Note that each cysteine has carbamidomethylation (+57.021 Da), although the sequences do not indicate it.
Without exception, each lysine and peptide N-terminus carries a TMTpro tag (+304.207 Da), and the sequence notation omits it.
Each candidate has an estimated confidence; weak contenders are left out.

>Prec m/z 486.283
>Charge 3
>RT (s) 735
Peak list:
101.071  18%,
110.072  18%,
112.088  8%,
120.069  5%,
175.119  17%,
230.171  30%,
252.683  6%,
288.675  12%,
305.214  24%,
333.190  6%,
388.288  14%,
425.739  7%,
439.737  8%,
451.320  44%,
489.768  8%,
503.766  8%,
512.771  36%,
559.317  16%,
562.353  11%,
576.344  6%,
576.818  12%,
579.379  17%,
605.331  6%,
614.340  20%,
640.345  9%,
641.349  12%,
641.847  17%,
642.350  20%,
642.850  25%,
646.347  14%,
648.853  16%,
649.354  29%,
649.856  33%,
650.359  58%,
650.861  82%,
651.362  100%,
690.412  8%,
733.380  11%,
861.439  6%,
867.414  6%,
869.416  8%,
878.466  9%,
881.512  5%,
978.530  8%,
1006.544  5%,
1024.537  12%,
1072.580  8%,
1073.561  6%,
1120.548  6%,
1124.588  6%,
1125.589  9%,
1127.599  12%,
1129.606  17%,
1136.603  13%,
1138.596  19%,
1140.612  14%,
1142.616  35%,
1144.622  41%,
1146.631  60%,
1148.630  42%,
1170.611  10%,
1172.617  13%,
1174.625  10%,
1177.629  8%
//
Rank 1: RDSSQQK
Posterior probability: 0.90
Modifications: only the fixed ones
Intensity explained: 19%
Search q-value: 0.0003
Order not fixed by the main ion series: R1-D2, S3-Q5
Explained peaks:
Q immonium 101.071
R-NH3 immonium 112.088
b2++ 288.675
whole tag 305.214
b5++ 439.737
y1 451.320
y6-H2O++ 489.768
b6++ 503.766
b2-NH3 559.317
y2-NH3 562.353
b2 576.344
y2 579.379
b3-NH3 646.347
y3-NH3 690.412
b4-NH3 733.380
b5-NH3 861.439
b5 878.466

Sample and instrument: Material from Arabidopsis thaliana was analysed. The sample: material: seedlings; medium: MS solid medium. Peptides were generated by digestion with trypsin. Instrument and fragmentation method: Q Exactive HF, HCD.